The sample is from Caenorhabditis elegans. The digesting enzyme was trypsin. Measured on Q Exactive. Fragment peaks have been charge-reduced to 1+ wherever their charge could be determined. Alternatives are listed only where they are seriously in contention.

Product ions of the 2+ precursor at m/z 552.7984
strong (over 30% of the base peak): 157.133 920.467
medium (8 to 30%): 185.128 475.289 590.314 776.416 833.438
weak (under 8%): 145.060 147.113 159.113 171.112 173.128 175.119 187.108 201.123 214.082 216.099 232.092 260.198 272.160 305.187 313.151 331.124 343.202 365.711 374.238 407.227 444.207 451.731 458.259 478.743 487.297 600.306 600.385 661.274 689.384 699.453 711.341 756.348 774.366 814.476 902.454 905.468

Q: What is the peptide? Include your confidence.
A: AISGSVDTNLK, probability 0.99

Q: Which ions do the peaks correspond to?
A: 145.060: internal-SG, 147.113: y(1)+, 157.133: a(2)+, 159.113: internal-SV-CO, 173.128: internal-IS-CO, 185.128: b(2)+, 187.108: internal-SV, 201.123: internal-IS, 214.082: internal-SGS-H2O, 216.099: internal-TN, 232.092: internal-SGS, 260.198: y(2)+, 272.160: b(3)+, 331.124: internal-DTN, 374.238: y(3)+, 444.207: internal-DTNL, 451.731: y(9)-H2O++, 458.259: y(4)-NH3+, 475.289: y(4)+, 590.314: y(5)+, 689.384: y(6)+, 776.416: y(7)+, 833.438: y(8)+, 902.454: y(9)-H2O+, 920.467: y(9)+

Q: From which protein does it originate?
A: Ribosome biogenesis protein WDR12 homolog (wdr-12, P91343), residues 226 to 236.

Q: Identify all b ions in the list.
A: b2 and b3.